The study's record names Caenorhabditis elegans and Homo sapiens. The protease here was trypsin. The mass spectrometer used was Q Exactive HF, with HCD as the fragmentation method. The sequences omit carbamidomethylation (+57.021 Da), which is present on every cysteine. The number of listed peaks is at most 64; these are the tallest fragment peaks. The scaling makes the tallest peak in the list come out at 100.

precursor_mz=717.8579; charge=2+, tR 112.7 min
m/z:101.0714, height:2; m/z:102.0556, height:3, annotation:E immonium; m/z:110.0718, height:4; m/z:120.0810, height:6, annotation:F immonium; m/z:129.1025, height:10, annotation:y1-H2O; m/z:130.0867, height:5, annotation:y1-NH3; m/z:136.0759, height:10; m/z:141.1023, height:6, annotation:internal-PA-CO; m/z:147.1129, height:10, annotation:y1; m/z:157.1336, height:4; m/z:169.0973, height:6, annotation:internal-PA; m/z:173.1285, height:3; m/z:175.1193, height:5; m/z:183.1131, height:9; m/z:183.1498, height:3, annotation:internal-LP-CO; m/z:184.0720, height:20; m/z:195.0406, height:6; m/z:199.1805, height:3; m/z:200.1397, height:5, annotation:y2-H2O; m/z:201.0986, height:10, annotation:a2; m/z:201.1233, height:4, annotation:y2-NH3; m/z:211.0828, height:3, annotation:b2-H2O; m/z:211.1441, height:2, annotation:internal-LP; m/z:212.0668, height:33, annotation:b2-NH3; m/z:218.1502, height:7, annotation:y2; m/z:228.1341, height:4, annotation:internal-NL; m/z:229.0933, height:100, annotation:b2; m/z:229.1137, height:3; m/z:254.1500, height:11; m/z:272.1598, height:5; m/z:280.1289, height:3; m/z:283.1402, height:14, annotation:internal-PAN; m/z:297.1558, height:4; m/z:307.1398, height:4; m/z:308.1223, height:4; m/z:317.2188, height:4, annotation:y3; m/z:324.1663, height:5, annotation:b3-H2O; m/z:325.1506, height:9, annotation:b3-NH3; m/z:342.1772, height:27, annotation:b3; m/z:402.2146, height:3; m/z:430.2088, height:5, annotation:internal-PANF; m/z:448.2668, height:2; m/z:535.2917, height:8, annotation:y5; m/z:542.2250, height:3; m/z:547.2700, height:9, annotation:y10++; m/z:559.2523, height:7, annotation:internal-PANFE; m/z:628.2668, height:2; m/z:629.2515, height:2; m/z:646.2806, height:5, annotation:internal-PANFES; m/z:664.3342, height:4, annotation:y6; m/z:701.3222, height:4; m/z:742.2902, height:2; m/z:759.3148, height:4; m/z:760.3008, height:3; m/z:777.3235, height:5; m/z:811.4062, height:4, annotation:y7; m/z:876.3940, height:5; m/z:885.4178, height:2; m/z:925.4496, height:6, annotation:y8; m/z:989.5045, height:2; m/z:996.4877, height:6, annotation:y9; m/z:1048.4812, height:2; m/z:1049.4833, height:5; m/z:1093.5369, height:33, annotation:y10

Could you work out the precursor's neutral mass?
The neutral mass is 1433.701 Da, from (m/z − 1.00728) × 2.

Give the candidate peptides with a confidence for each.
NNLPANFESMVAK
ID confidence: 99%

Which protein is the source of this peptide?
Guanine nucleotide-binding protein-like 3 homolog (nst-1, Q21086, Caenorhabditis elegans), residues 93 to 105.

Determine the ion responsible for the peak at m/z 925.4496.
m/z 925.4496 is y8: the last 8 residues (NFESMVAK), charge 1+.

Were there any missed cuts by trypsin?
No.

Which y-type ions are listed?
y1, y2, y3, y5, y6, y7, y8, y9 and y10.